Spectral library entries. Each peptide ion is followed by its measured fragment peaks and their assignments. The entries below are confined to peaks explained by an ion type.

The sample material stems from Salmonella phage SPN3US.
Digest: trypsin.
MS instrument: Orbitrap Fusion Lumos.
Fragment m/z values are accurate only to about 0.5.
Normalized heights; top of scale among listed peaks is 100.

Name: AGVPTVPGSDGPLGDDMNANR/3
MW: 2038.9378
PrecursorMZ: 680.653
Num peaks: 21
129.05 39 b2
157.11 17 y1-H2O
175.10 26 y1
228.15 15 b3
360.24 11 y3
426.27 19 b5
474.23 22 y4
497.30 20 a6
525.39 24 b6
551.62 11 y10 2+
605.29 35 y5
606.29 11 y5 M+1
720.28 29 y6
758.43 100 y15 2+
835.39 29 y7
892.34 81 y8
893.29 18 y8 M+1
938.51 10 b11
1005.41 12 y9
1102.49 16 y10
1159.52 19 y11
Match probability: 99%

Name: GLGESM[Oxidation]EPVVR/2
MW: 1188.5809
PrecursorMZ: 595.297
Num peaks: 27
143.16 100 a2
171.11 40 b2
175.15 31 y1
200.15 14 a3
228.16 32 b3
274.21 19 y2
300.22 7 y5 2+
329.28 15 a4
357.22 10 b4
373.41 12 y3
408.29 8 y7-H2O 2+
417.21 19 y7 2+
453.27 8 y4-NH3
470.28 95 y4
471.27 14 y4 M+1
510.31 8 y9 2+
573.27 19 b6-H2O
581.34 9 y5-H2O
586.30 19 prec-H2O 2+
599.38 54 y5
746.44 31 y6
833.45 70 y7
834.45 10 y7 M+1
898.56 7 b9-H2O
962.51 12 y8
1019.47 50 y9
1020.45 7 y9 M+1
Match probability: 99%

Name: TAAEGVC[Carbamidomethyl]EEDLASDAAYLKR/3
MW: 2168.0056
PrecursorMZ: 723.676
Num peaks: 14
136.03 75 imm(Y)
145.22 81 a2
173.12 100 b2
175.16 46 y1
244.13 38 b3
355.14 15 b4-H2O
416.35 15 y3
529.29 17 b6
579.33 15 y4
650.46 15 y5
721.38 25 y6
821.07 32 y14 2+
923.46 36 y8
994.53 32 y9
Match probability: 99%

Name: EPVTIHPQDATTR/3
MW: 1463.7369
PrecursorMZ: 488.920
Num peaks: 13
110.16 35 imm(H)
157.16 11 y1-H2O
175.19 30 y1
394.82 35 y7 2+
409.30 11 b4-H2O
448.29 21 y4
463.37 62 y8 2+
519.83 14 y9 2+
563.40 11 y5
570.41 67 y10 2+
620.01 34 y11 2+
788.42 100 y7
789.46 22 y7 M+1
Match probability: 99%